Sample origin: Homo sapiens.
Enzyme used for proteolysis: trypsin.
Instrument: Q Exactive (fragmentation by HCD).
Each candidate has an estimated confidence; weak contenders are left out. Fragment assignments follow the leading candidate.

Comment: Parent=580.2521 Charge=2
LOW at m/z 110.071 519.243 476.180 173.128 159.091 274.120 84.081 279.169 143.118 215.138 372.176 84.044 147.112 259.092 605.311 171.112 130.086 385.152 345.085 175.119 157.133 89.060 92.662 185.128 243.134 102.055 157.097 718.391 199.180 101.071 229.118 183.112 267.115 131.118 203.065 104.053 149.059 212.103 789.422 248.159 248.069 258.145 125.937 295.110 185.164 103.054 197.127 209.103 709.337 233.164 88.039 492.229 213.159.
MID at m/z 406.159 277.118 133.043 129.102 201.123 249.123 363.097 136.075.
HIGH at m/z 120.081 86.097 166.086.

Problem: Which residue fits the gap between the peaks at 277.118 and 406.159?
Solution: The peaks are 129.041 apart, matching glutamate (E) with residue mass 129.043.

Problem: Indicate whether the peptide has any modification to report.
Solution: Yes. Reportable: carbamidomethylation on C5.

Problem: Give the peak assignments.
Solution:
  166.086 y1
  279.169 y2
  277.118 b2
  406.159 b3
  519.243 b4
  249.123 a2
  201.123 int(DL-CO)
  203.065 int(SD)
  215.138 int(EL-CO)
  229.118 int(DL)
  243.134 int(EL)
  248.069 int(C(+57.02)S)
  259.092 int(EE)
  274.120 int(LC(+57.02))
  345.085 int(C(+57.02)SD-H2O)
  363.097 int(C(+57.02)SD)
  372.176 int(EEL)
  476.180 int(LC(+57.02)SD)
  84.044 imm. E-H2O
  86.097 imm. L/I
  88.039 imm. D
  102.055 imm. E
  120.081 imm. F
  133.043 imm. C(cam)

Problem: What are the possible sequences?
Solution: FEELC(+57.02)SDLF (high, 98%)